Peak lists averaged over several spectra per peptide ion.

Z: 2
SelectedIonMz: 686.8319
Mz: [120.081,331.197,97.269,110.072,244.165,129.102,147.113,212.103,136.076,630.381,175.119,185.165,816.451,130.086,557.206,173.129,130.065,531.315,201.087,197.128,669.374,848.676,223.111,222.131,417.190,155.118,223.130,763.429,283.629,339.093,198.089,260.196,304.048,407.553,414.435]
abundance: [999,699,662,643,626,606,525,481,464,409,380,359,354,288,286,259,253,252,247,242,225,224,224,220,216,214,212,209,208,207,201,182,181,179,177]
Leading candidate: C[+39.9949]TPNTWVTVSPK 0.99
Explained intensity: 30%
Protein: 7-carboxy-7-deazaguanine synthase (queE, P64554)
Stretches of unproven order: C1-T5, T8-V9
Fragment annotation:
m/z 129.102: y1-H2O
m/z 130.086: y1-NH3
m/z 147.113: y1
m/z 244.165: y2
m/z 331.197: y3
m/z 531.315: y5
m/z 557.206: b5
m/z 630.381: y6

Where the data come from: Sample organism: Escherichia coli. Fragmentation = HCD.